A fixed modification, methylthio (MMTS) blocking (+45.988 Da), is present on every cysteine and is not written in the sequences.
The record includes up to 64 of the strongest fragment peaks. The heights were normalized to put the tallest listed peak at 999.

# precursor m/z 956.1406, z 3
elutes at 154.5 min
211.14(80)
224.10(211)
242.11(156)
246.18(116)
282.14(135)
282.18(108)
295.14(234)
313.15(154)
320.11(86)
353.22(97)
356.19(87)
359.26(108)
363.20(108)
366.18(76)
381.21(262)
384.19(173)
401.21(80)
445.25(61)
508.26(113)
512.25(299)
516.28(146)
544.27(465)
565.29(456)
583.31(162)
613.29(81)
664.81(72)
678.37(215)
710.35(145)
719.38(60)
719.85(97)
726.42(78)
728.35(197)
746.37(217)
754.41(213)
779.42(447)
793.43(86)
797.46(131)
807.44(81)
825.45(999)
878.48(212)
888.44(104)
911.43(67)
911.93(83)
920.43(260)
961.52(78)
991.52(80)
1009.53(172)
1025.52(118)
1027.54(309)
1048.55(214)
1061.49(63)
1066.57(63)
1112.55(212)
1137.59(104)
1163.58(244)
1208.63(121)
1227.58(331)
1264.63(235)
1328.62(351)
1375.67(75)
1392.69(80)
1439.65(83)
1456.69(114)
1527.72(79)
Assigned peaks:
y2: 246.18
y3: 359.26
y4: 508.26
y5: 565.29
y6: 678.37
y7: 779.42
y8: 878.48
y9: 1025.52
y10: 1112.55
y11: 1227.58
y12: 1328.62
y12^2+: 664.81
y13: 1456.69
y14: 1527.72
y18^2+: 920.43
b6: 583.31
b7: 746.37
b10: 1027.54
y9-CH4SO: 961.52
y10-CH4SO: 1048.55
y11-CH4SO: 1163.58
y12-CH4SO: 1264.63
y13-CH4SO: 1392.69
y13-NH3: 1439.65
y13-H2O^2+: 719.85
y18-CH4SO^2+: 888.44
y18-H2O^2+: 911.43
y18-NH3^2+: 911.93
b3-H2O: 282.14
b10-H2O: 1009.53
int PL: 211.14
int PGS-H2O: 224.10
int PGS: 242.11
int PLA: 282.18
int APGS: 313.15
int LGC: 320.11
int PPSV: 381.21
int PGSAA: 384.19
int YPLA: 445.25
int PGSAAQ: 512.25
int PPSVY: 544.27
Hits:
#1 TTPPSVYPLAPGSAAQTN[Deamidated]SM[Oxidation]VTLGCLVK - 99%
Modifications: deamidation on N18 and oxidation on M20
Molecular formula: C124H204N30O41S3
Monoisotopic mass: 2865.3962 Da
Mass error: +1.3 ppm
Bonds covered: 16 of 27
Precursor neutral mass: 2865.400 Da

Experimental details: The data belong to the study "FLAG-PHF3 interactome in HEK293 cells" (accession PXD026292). Species of origin: Homo sapiens. Conditions of this sample: strain: HEK293T; material: cells (anti-FLAG immunoprecipitate); time: 48 h after transfection; extract: glycine eluate, trypsin digest. Digestion was done with trypsin. Fragment spectra were generated by HCD and measured on Q Exactive.